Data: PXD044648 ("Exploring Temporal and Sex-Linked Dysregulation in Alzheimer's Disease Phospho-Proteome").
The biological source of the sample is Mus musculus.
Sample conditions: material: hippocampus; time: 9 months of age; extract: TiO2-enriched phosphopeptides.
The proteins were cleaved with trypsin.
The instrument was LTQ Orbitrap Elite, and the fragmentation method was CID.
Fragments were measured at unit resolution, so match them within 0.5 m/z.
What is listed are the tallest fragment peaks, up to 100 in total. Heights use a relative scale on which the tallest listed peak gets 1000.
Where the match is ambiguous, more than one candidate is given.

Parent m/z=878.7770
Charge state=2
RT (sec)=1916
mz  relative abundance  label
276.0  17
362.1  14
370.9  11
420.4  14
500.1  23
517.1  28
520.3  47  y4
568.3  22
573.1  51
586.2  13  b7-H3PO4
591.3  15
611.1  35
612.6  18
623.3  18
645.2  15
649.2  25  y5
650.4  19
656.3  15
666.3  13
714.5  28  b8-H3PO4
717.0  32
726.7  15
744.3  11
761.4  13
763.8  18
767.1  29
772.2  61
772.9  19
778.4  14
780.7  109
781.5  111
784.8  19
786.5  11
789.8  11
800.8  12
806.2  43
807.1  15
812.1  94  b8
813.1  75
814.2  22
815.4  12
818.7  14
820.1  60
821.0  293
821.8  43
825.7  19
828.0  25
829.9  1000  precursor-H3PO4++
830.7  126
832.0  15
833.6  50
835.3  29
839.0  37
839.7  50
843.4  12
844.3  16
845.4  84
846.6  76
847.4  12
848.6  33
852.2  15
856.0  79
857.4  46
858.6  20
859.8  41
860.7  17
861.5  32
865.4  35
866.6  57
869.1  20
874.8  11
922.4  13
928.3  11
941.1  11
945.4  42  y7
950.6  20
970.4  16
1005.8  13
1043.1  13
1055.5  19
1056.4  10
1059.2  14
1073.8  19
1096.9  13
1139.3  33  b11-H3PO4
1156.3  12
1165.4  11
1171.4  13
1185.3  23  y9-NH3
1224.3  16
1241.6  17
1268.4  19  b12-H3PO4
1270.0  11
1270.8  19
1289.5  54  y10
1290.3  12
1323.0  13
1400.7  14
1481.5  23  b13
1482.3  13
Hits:
1. GGGS[+79.9663]ESEQS[+79.9663]EEEDEK, 0.95
Molecular formula: C60H95N17O40P2
Monoisotopic mass: 1755.5397 Da
Explained intensity: 34%
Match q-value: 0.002
Protein match: AP-3 complex subunit beta-2 (Ap3b2, Q9JME5)
Protein's organism: Mus musculus
Observed mass: 1755.539 Da
Residues the ladder does not order: G1-E5, S6-Q8, S9-E10, E12-D13, E14-K15